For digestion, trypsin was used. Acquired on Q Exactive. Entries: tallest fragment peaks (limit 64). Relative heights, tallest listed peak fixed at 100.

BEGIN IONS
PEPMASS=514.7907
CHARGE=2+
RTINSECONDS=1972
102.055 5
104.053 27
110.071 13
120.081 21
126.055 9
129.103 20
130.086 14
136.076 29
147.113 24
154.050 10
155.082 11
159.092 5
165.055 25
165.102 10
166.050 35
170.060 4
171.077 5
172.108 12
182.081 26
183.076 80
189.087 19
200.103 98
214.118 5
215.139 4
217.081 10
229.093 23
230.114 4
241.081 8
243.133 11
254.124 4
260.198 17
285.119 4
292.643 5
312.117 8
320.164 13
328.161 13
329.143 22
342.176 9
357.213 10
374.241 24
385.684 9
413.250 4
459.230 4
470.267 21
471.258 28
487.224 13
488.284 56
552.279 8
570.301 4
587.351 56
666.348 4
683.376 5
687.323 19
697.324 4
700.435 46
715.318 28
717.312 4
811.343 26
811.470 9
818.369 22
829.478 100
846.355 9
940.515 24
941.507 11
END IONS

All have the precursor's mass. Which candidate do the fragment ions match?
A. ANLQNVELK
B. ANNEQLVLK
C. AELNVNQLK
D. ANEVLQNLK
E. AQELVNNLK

E = AQELVNNLK. Tally of matched b and y ions: 2 for A, 2 for B, 2 for C, 3 for D and 9 for E.

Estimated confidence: almost certain, 99%
Fragment assignments:
y7 829.478
b2 200.103
b2-NH3 183.076
y4 488.284
y5 587.351
y6 700.435
y4-NH3 471.258
y1 147.113
y8-NH3 940.515
y3 374.241
internal-NN 229.093
b3 329.143
y8-H2O++ 470.267
y1-H2O 129.103
y2 260.198
y1-NH3 130.086
internal-VNN 328.161
a2 172.108
internal-EL 243.133
y3-NH3 357.213
internal-NNL 342.176
y7-H2O 811.470
b3-NH3 312.117
internal-VN 214.118
Imm-E 102.055
internal-EL-CO 215.139